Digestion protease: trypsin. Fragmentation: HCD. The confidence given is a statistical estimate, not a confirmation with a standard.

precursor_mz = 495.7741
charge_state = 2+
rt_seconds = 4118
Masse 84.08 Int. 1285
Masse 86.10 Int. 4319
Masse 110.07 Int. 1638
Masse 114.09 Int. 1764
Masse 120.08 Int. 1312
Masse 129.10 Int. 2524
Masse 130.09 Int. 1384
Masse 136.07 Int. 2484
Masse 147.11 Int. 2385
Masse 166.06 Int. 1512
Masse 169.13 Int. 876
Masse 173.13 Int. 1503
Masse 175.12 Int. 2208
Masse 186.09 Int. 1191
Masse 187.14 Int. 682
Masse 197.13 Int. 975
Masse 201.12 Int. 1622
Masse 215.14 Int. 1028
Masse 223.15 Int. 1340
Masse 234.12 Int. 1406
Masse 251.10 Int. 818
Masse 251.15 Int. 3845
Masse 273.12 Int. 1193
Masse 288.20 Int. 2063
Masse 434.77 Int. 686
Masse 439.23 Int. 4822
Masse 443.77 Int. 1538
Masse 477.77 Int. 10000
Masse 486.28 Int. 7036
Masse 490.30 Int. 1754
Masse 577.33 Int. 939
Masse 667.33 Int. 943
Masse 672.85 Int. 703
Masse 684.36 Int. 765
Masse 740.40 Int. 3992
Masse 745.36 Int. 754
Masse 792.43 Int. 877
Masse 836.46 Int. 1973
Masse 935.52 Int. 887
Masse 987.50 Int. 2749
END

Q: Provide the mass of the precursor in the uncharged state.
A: 989.534 Da. Working: subtract the proton mass 1.00728 from the m/z, then multiply by 2.

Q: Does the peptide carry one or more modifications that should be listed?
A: Nope.

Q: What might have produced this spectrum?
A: LHYSPFVK
Estimated probability: 99%

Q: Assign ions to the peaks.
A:
- y1, 147.11
- y4, 490.30
- y5, 577.33
- y6, 740.40
- y7^2, 439.23
- b2, 251.15
- b6, 745.36
- y1-H2O, 129.10
- y1-NH3, 130.09
- a2, 223.15
- Imm-K-NH3, 84.08
- Imm-L/I, 86.10
- Imm-H, 110.07
- Imm-F, 120.08
- Imm-Y, 136.07

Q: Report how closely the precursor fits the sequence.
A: The error is +0.2 ppm relative to the theoretical m/z of 495.7740.